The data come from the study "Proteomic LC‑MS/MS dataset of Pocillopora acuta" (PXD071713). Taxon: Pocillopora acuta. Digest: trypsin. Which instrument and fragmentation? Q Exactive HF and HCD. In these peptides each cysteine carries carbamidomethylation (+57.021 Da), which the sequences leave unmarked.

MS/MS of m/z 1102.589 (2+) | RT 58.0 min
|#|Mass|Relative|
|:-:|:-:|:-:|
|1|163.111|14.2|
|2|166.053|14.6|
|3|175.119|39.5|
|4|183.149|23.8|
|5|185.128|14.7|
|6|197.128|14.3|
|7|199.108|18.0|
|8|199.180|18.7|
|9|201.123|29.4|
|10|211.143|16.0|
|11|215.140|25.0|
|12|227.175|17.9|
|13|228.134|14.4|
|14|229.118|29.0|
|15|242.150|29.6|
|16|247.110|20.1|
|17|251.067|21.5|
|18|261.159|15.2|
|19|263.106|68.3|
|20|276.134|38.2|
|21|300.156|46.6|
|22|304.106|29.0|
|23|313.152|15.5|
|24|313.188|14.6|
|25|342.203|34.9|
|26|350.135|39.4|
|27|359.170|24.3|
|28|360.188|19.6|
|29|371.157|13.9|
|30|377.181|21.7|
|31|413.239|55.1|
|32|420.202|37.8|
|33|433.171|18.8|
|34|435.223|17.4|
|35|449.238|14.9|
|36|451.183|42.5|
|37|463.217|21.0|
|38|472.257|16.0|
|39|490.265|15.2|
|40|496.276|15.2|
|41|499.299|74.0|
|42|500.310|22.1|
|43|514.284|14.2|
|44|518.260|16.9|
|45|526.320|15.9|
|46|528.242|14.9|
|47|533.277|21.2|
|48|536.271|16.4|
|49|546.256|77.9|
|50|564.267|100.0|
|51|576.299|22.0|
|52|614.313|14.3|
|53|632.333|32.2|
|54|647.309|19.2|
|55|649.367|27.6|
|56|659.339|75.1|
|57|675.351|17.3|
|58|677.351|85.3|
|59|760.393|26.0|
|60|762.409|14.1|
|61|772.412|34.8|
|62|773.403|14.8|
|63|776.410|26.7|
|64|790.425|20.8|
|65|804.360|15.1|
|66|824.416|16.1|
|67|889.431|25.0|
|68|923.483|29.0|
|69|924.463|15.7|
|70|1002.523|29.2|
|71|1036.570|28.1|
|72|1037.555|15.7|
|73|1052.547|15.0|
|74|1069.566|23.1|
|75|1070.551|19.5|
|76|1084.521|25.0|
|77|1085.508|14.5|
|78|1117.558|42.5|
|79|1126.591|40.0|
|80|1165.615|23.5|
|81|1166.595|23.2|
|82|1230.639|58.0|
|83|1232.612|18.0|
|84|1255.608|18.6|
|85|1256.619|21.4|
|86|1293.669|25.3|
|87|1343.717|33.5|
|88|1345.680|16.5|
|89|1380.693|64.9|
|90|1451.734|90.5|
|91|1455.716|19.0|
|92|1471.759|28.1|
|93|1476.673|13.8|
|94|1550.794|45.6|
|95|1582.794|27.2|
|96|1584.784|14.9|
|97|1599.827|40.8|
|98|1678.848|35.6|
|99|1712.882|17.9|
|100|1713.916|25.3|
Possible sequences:
#1 IDLALQVASQELFTAAIGGMR: 99%
Chemical formula: C97H162N26O30S
Calculated mass: 2203.1671 Da
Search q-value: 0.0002
Precursor neutral mass: 2203.163 Da
Order not shown by the fragments: I1-D2, G18-M20
What each peak is: y1 at 175.119, y4 at 420.202, y5 at 533.277, y7 at 675.351, y8 at 776.410, y9 at 923.483, y10 at 1036.570, y11 at 1165.615, y12 at 1293.669, y13 at 1380.693, y14 at 1451.734, y15 at 1550.794, y16 at 1678.848, b2 at 229.118, b3 at 342.203, b4 at 413.239, b5 at 526.320, y20-NH3++ at 1037.555, a2 at 201.123, int(IGG) at 228.134, int(AIG) at 242.150, int(DLA) at 300.156, int(ALQ) at 313.188, int(QELF) at 518.260